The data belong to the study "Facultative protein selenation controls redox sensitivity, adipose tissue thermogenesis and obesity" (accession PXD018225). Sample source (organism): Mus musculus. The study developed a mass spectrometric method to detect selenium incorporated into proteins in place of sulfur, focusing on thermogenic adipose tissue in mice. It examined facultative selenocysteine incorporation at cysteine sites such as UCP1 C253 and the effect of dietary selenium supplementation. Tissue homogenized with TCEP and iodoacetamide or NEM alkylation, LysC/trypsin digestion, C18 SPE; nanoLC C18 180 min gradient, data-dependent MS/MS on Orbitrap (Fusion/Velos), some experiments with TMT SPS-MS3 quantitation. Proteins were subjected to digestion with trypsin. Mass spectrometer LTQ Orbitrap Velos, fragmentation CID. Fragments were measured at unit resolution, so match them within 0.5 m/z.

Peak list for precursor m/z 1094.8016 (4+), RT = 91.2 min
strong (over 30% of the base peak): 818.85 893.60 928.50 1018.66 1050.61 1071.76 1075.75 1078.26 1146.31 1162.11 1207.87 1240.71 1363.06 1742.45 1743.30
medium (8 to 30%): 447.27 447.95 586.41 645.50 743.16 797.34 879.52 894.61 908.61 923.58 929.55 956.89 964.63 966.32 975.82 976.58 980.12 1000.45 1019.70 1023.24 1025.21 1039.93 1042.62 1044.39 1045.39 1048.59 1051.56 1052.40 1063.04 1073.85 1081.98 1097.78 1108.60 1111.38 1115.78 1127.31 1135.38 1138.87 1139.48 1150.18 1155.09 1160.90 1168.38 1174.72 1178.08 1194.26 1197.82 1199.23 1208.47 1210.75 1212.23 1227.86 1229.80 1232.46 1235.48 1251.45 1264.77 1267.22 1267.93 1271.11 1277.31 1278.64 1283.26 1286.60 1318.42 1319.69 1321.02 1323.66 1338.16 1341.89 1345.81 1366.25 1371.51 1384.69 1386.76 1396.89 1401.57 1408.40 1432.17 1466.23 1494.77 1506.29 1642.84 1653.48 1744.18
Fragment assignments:
586.41: y3
893.60: y6
447.27: y6++
964.63: y7
1278.64: y10
1025.21: y19++
1174.72: y21++
1267.22: y23++
928.50: b7
1050.61: b19++
1642.84: b31++
1742.45: b33++
894.61: y6 isotope
929.55: b7 isotope
Top hit: (+229.16)-SQVTPSVPSEALDDSTGQAC(+125.05)EGGAVGGQDGEQAPPLPIK(+229.16)
Posterior probability: 0.90
Modified residues: a TMT 6/10/11-plex tag on the N-terminus, N-ethylmaleimide on C20 and a TMT 6/10/11-plex tag on K39; Molecular formula: C180[13C]8H301N47[15N]2O68S; Error: +5.5 ppm; Intensity explained: 21%; Cleavages seen: 10 of 38; Precursor neutral mass: 4375.177 Da; Order taken from the database: S1-V7, P8-T16, G17-Q18, E21-D29, G30-E31, P34-L36, P37-K39